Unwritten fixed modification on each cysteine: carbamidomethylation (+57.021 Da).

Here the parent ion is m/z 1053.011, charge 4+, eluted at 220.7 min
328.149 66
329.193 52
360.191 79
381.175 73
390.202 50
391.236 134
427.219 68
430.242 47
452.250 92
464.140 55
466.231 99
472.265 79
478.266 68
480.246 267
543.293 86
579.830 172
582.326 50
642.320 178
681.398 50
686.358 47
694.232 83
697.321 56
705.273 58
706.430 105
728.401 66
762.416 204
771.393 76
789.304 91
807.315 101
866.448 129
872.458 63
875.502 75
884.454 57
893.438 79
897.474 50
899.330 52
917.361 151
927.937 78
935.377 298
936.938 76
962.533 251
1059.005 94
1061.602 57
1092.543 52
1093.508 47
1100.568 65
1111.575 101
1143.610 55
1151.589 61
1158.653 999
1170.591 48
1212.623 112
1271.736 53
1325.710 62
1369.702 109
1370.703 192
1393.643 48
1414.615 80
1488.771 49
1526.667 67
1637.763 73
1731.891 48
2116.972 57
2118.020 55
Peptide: TECSTDLQPPEGVPTSQAESHSGPLNSMIPVSLGQVSFPK
Confidence: strong, 90%
PTMs: only the fixed ones
Elemental formula: C180H286N48O64S2
Calculated mass: 4208.0042 Da
Bond coverage: 13 of 39
Stretches of unproven order: T1-D6, P9-V13, P14-T15, S16-M28, G34-V36, F38-K40
Marked peaks:
328.149 66 ?
329.193 52 ?
360.191 79 ?
381.175 73 internal-PPEG
390.202 50 ?
391.236 134 y3
427.219 68 ?
430.242 47 ?
452.250 92 ?
464.140 55 ?
466.231 99 ?
472.265 79 ?
478.266 68 y4
480.246 267 internal-PPEGV
543.293 86 ?
579.830 172 y11²⁺
582.326 50 internal-PVSLGQ
642.320 178 ?
681.398 50 ?
686.358 47 ?
694.232 83 b6
697.321 56 ?
705.273 58 ?
706.430 105 ?
728.401 66 ?
762.416 204 y7
771.393 76 ?
789.304 91 b7-H2O
807.315 101 b7
866.448 129 y25³⁺
872.458 63 ?
875.502 75 y8
884.454 57 ?
893.438 79 ?
897.474 50 ?
899.330 52 ?
917.361 151 b8-H2O
927.937 78 ?
935.377 298 b8
936.938 76 ?
962.533 251 y9
1059.005 94 ?
1061.602 57 y10
1092.543 52 ?
1093.508 47 ?
1100.568 65 ?
1111.575 101 ?
1143.610 55 ?
1151.589 61 ?
1158.653 999 y11
1170.591 48 ?
1212.623 112 ?
1271.736 53 y12
1325.710 62 ?
1369.702 109 ?
1370.703 192 ?
1393.643 48 ?
1414.615 80 b13
1488.771 49 ?
1526.667 67 ?
1637.763 73 ?
1731.891 48 ?
2116.972 57 ?
2118.020 55 ?

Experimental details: The sample derives from Homo sapiens. Sample conditions: material: cell line; strain: OVKATE. The sample was digested using trypsin. Tandem mass spectra were obtained by HCD.